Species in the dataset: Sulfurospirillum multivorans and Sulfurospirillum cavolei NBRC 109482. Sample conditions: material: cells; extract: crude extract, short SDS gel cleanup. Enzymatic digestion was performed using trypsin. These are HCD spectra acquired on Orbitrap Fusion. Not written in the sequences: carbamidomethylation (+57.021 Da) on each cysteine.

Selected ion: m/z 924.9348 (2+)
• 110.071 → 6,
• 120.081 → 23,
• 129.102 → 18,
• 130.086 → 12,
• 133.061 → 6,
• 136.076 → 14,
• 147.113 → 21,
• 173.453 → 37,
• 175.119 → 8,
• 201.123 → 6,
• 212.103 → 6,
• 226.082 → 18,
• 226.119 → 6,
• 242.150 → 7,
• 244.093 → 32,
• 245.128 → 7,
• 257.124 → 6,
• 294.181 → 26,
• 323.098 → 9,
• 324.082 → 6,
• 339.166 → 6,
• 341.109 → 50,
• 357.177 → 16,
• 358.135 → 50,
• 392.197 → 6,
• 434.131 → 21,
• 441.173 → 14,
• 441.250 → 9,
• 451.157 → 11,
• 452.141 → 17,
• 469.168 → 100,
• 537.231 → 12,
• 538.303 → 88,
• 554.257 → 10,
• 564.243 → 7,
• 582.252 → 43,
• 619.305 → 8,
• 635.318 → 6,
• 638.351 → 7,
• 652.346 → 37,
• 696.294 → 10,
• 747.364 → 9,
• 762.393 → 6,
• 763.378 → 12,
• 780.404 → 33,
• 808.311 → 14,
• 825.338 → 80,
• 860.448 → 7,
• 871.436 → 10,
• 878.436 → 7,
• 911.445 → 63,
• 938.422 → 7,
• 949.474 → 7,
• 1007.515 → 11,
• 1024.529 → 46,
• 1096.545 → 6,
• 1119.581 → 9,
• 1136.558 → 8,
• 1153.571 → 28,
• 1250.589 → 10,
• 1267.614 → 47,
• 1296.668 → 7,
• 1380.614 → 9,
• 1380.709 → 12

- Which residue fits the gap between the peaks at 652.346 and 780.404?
  Delta = 128.058; match: glutamine (Q) (residue mass 128.059).

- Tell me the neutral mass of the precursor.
  1847.855 Da. Working: subtract the proton mass 1.00728 from the m/z, then multiply by 2.

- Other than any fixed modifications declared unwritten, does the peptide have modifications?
  Yes, modified as follows: cyclisation to pyroglutamate on the N-terminus.

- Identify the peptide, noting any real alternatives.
  (pyro)-QNDQLNELMQNPFFK
Certainty: 99%

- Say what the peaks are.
  120.081: F immonium | 129.102: y1-H2O | 130.086: y1-NH3 | 147.113: y1 | 212.103: int NP | 226.082: b2 | 242.150: int QL | 244.093: int DQ | 245.128: int PF | 294.181: y2 | 323.098: b3-H2O | 324.082: b3-NH3 | 341.109: b3 | 357.177: int DQL | 358.135: int NDQ | 392.197: int PFF | 441.173: a4 | 441.250: y3 | 451.157: b4-H2O | 452.141: b4-NH3 | 469.168: b4 | 538.303: y4 | 554.257: a5 | 564.243: b5-H2O | 582.252: b5 | 635.318: y5-NH3 | 652.346: y5 | 696.294: b6 | 763.378: y6-NH3 | 780.404: y6 | 808.311: b7-NH3 | 825.338: b7 | 911.445: y7 | 938.422: b8 | 1024.529: y8 | 1153.571: y9 | 1250.589: y10-NH3 | 1267.614: y10 | 1380.709: y11

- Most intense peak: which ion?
  m/z 469.168 represents b4, namely the first 4 residues (QNDQ), charge 1+.

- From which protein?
  Periplasmic serine endoprotease (SMUL_1965, A0AA86ALV4, Sulfurospirillum multivorans), residues 65 to 79.